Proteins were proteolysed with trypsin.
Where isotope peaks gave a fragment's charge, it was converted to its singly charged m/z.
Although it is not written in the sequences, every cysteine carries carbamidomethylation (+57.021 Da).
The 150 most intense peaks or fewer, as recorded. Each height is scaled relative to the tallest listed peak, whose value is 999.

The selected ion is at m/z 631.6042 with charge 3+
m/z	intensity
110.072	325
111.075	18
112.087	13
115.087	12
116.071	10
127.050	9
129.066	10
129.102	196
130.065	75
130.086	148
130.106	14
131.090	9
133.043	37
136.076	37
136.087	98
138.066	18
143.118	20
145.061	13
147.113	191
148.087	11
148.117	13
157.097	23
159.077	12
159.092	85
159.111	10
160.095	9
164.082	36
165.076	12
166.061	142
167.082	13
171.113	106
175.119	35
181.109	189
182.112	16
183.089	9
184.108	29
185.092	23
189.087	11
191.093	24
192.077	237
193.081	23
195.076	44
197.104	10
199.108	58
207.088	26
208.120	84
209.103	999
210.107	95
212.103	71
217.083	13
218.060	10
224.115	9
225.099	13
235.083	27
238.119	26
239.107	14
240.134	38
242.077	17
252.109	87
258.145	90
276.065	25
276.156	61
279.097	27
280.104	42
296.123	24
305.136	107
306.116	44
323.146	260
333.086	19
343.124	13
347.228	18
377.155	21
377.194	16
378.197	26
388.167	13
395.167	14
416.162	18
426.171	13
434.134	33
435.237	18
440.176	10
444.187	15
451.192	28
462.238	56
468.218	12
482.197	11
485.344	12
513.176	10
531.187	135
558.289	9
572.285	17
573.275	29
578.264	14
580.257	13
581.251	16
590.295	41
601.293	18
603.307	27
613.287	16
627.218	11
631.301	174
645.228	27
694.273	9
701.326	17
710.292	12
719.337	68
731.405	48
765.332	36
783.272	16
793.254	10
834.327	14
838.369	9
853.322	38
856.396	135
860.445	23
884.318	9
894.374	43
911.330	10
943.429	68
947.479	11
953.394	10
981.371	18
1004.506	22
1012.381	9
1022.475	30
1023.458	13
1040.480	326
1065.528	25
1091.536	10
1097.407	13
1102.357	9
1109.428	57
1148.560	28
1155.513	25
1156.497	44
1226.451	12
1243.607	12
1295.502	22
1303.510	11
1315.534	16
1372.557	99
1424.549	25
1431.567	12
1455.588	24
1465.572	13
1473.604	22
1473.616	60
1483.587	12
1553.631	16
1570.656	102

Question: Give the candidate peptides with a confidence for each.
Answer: AHNPTGCDPSHEQWEK (near certain, 99%)

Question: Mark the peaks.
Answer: 209.10 b2 | 1040.48 y8 | 110.07 H immonium | 323.15 b3 | 129.10 y1-H2O | 147.11 y1 | 181.11 a2 | 130.09 y1-NH3 | 531.19 internal PTGCD | 856.40 y6 | 305.14 b3-H2O | 171.11 internal PT-CO | 1570.66 y13 | 1372.56 y11 | 210.11 b2 M+1 | 258.15 y2-H2O | 252.11 internal HN | 159.09 W immonium | 212.10 internal NP | 719.34 y5 | 943.43 y7 | 276.16 y2 | 199.11 internal PT | 462.24 y3 | 306.12 b3-NH3 | 590.30 y4 | 853.32 b8 | 133.04 C(cam) immonium | 765.33 internal PSHEQW | 434.13 internal TGCD | 1022.48 y8-H2O | 184.11 internal NP-CO | 451.19 internal PSHE | 207.09 internal SH-H2O | 1155.51 y9 | 276.07 internal CD | 1455.59 y12-H2O | 191.09 b2-H2O | 157.10 internal PS-CO | 185.09 internal PS | 1473.60 y12 | 377.16 internal HEQ-H2O | 333.09 internal GCD | 416.16 internal PTGC | 111.08 H immonium M+1 | 701.33 y5-H2O | 572.29 y4-H2O | 182.11 a2 M+1 | 581.25 internal HEQW | 1553.63 y13-NH3 | 1315.53 y10 | 444.19 internal EQW | 578.26 b6 | 395.17 internal HEQ | 130.11 y1-H2O M+1 | 1023.46 y8-NH3 | 167.08 internal PS-H2O | 225.10 internal SH | 148.12 y1 M+1 | 159.08 internal TG | 1431.57 b13 | 482.20 internal SHEQ | 1303.51 b12 | 218.06 internal GC | 197.10 internal SH-CO | 131.09 y1-NH3 M+1 | 160.10 W immonium M+1 | 224.12 internal HN-CO

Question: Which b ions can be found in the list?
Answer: b2, b3, b6, b8, b12 and b13.

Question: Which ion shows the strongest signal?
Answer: The ion observed at m/z 209.103 is b2. It represents the first 2 residues (AH), charge 1+.